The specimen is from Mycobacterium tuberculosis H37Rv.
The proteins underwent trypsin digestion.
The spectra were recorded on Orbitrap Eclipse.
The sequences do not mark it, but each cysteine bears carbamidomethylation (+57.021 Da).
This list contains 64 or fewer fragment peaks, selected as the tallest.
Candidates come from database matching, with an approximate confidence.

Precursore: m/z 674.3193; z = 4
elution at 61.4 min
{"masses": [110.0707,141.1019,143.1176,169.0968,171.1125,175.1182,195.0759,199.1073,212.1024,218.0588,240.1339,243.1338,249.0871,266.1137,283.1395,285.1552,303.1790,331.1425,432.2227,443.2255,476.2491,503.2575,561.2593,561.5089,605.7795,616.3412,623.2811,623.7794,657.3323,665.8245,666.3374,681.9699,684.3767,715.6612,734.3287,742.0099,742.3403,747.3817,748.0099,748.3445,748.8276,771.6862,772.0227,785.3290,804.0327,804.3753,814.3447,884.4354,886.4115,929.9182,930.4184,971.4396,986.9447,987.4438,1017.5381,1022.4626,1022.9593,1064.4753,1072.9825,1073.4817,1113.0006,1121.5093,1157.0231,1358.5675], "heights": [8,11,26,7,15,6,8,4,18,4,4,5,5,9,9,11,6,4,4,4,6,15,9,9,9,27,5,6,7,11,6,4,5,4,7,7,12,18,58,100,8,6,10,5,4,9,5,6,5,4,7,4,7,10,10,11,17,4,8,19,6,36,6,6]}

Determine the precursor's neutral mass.
Multiplying (m/z − 1.00728) by 4 gives a neutral mass of 2693.248 Da.

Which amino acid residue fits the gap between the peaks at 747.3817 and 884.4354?
The two peaks differ by 137.0537; this matches histidine (H), residue mass 137.0589.

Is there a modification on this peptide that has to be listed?
No, none to report.

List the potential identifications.
- AVNPAPTANSTQRDEEEHMLAEAGR (confidence 0.99)

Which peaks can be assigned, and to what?
H immonium	110.0707
internal PA-28	141.1019
a2	143.1176
internal PA	169.0968
b2	171.1125
y1	175.1182
internal PT	199.1073
internal NP	212.1024
internal NPA	283.1395
b3	285.1552
y3	303.1790
y4	432.2227
y5	503.2575
y6	616.3412
y18^3	681.9699
y19^3	715.6612
y7	747.3817
y20^3	748.0099
y20^3 iso1	748.3445
y21^3	771.6862
y21^3 iso1	772.0227
y22^3	804.0327
y8	884.4354
y15^2	886.4115
y16^2	929.9182
y16^2 iso1	930.4184
y17^2	986.9447
y17^2 iso1	987.4438
y18^2	1022.4626
y18^2 iso1	1022.9593
y19-17^2	1064.4753
y19^2	1072.9825
y19^2 iso1	1073.4817
y20-17^2	1113.0006
y20^2	1121.5093
y21^2	1157.0231

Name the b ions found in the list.
b2 and b3.

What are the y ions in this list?
y1, y3, y4, y5, y6, y7, y8, y15, y16, y17, y18, y19, y20, y21 and y22.

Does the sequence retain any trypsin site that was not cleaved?
1 missed, following R13.

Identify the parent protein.
DNA polymerase III subunit gamma/tau (dnaX, P9WNT9), residues 525 to 549.